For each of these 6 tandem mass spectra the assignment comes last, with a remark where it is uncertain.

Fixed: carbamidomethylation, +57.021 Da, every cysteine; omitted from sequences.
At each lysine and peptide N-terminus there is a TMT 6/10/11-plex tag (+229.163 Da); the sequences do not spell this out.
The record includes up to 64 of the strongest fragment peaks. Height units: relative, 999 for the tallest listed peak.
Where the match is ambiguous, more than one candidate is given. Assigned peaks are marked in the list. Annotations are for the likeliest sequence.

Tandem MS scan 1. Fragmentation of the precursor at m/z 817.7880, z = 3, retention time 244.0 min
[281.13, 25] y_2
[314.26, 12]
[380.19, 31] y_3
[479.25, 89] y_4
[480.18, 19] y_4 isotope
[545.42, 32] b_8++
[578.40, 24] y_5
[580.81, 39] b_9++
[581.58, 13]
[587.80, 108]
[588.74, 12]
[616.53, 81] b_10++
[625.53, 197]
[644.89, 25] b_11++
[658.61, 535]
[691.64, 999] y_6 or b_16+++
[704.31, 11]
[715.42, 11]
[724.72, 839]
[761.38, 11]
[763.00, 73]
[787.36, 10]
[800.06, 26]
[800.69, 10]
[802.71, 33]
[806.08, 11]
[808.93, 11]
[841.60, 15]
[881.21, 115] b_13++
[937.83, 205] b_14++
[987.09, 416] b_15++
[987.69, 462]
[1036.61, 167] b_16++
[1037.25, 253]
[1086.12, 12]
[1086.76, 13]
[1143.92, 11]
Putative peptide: EAFQEALAAAGDKLVVVDF (confidence 0.90)
Order not fixed by the main ion series: E1-A8, D12-K13, D18-F19

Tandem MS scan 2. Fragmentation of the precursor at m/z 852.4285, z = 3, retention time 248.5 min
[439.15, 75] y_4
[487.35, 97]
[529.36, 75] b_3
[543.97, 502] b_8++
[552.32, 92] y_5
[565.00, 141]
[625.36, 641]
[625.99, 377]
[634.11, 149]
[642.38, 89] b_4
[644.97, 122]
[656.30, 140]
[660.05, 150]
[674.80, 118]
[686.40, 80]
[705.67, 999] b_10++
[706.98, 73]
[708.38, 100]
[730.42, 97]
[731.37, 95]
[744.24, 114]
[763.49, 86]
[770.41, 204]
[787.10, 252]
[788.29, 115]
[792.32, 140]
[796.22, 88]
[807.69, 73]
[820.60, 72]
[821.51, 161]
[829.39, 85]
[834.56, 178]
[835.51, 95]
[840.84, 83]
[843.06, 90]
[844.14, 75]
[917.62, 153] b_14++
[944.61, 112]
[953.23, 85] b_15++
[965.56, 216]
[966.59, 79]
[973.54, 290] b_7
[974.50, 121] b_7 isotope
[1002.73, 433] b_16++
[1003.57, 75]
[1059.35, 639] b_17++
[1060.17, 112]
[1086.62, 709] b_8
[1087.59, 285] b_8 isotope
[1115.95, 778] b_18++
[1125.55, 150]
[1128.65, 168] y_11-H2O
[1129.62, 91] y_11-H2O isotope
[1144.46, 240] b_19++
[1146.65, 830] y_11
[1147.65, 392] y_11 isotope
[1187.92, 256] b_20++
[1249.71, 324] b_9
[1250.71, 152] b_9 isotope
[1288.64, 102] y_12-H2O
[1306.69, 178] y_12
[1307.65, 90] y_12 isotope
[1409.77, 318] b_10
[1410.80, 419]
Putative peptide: EGILSDEIYCPPETAVLLGSY (confidence 0.90)
From protein: Ezrin (Ezr, P31977)
Order not fixed by the main ion series: E1-I3, S5-E7, P11-T14

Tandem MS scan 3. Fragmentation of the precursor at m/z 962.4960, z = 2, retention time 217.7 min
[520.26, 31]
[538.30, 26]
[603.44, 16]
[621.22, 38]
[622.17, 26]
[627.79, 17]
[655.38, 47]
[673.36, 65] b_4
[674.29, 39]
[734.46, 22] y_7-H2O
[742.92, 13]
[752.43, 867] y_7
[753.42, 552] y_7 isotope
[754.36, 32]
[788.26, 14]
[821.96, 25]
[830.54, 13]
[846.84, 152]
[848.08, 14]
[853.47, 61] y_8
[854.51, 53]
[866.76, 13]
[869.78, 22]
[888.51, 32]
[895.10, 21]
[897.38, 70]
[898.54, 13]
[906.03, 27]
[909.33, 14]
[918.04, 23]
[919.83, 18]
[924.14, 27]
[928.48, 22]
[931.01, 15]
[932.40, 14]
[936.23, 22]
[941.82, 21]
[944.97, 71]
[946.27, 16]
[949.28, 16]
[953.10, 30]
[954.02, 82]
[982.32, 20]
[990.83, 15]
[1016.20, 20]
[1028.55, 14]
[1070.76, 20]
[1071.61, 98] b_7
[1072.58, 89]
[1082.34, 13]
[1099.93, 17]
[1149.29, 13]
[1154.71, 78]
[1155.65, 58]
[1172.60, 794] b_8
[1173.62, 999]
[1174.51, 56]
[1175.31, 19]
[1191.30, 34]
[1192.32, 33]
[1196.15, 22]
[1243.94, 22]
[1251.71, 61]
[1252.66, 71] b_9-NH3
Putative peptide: EVSQPDWTPPPEVTL (confidence 0.65) / other (confidence 0.35)

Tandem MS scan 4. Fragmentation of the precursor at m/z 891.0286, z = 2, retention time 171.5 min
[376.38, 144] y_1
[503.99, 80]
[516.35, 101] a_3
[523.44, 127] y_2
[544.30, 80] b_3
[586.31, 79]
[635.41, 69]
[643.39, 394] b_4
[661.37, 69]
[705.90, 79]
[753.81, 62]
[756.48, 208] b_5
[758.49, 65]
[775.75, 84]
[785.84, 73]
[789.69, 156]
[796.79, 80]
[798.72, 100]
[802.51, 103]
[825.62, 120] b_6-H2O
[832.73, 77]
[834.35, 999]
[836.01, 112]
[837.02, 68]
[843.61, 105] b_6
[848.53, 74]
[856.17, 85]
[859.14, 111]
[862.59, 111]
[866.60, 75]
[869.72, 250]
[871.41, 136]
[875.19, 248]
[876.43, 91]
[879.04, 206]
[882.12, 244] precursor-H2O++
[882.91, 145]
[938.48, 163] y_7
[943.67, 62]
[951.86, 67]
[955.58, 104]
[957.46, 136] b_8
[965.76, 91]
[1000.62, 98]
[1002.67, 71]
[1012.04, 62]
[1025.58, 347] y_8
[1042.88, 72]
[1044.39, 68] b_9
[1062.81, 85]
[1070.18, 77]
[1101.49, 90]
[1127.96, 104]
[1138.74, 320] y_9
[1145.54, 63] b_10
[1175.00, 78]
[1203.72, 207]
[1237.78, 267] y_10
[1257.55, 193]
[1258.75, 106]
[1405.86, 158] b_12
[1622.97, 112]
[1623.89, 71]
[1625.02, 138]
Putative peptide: SNIVLSGGSTLFK (confidence 0.99)
Order not fixed by the main ion series: S1-I3

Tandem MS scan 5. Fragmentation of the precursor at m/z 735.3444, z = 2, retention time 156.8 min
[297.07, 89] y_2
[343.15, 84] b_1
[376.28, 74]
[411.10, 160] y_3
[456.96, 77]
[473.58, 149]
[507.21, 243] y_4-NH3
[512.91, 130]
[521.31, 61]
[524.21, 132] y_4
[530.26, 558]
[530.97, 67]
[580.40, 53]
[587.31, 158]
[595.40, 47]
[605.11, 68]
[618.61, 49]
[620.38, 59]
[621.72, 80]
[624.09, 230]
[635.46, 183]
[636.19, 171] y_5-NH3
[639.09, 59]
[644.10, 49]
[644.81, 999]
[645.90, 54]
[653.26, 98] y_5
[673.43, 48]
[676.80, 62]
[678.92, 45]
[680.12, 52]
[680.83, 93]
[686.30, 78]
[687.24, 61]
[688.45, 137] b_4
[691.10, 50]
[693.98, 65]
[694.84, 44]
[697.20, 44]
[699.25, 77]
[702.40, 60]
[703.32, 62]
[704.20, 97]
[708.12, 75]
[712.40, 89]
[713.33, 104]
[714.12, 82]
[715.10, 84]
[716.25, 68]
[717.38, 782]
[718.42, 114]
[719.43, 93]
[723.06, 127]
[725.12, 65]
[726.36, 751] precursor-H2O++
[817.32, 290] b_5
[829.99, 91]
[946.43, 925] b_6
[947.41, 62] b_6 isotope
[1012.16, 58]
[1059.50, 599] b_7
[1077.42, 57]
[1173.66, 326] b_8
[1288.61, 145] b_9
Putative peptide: ITDEEELNDY (confidence 0.99)
From protein: Crooked neck-like protein 1 (Crnkl1, P63155)
Order not fixed by the main ion series: T2-E4

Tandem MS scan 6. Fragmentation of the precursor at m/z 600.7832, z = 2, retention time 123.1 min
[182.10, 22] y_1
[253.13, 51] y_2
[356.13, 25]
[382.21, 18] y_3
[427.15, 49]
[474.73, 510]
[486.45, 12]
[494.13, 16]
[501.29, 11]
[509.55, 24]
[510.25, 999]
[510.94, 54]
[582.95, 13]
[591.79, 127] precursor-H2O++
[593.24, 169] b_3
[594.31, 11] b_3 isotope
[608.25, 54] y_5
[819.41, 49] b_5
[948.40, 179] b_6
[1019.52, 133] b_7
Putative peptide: EAYPEEAY (confidence 0.99)
From protein: ATP-citrate synthase (Acly, P16638)
Order not fixed by the main ion series: E1-Y3, P4-E5

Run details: Species of origin: Rattus norvegicus. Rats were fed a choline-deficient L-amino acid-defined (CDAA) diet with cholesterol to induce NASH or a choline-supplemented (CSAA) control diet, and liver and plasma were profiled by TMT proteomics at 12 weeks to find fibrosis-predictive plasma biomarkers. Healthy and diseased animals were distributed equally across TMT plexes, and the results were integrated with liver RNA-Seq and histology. Conditions of this sample: strain: Han Wistar (RjHan:WI); time: 12 weeks on diet; diet: CDAA and CSAA animals mixed in one TMT plex. Digestion enzyme: trypsin. The spectra come from Orbitrap Fusion Lumos, and fragmentation was by CID. The fragment scans are low resolution (about ±0.5 m/z).